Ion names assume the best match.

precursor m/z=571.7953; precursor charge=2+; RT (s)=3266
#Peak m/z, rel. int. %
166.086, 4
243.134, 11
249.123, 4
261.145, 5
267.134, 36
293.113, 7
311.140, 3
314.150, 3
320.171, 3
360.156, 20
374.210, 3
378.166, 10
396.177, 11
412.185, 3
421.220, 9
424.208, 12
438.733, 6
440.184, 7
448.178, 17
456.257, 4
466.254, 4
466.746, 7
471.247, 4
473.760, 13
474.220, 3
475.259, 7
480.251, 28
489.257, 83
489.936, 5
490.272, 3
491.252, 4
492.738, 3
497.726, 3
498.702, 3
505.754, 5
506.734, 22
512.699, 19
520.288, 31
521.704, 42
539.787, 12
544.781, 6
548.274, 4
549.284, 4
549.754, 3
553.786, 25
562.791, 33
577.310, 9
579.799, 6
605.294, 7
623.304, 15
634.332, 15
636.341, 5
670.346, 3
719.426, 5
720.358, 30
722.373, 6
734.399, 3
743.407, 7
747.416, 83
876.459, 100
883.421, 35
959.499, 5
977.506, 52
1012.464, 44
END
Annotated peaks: 166.086 y1 +F; 267.134 y2 +T; 396.177 y3 +E; 623.304 y6 +GGL; 722.373 y7 +V; 320.171 b2 +RY; 421.220 b3 +T; 520.288 b4 +V; 577.310 b5 +G; 634.332 b6 +G; 747.416 b7 +L; 374.210 b7^2+; 876.459 b8 +E; 438.733 b8^2+; 977.506 b9 +T; 489.257 b9^2+; 249.123 y2-H2O; 378.166 y3-H2O; 491.252 y4-H2O; 548.274 y5-H2O; 605.294 y6-H2O; 959.499 b9-H2O; 480.251 b9-H2O^2+; 562.791 parent-H2O^2+; 243.134 int(LE)
Call: RYTVGGLETF
ID confidence: 0.99
Not ruled out: nothing close
Modifications: none
Elemental formula: C52H79N13O16
Calculated mass: 1141.5768 Da
Mass error: -0.6 ppm
Intensity explained: 58%
Bonds covered: 8 of 9
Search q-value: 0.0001

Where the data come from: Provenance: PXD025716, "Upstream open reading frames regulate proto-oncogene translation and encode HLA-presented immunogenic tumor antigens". Organism: Homo sapiens. Conditions of this sample: material: CD34-enriched hematopoietic progenitor cells from mobilized blood; clinical group: benign (no hematological malignancy); extract: HLA class I peptides (W6/32 immunoaffinity); method: nano-LC-MS/MS, Orbitrap Fusion Lumos, CID, positive. Undigested sample; no protease applied. Frag. method: CID.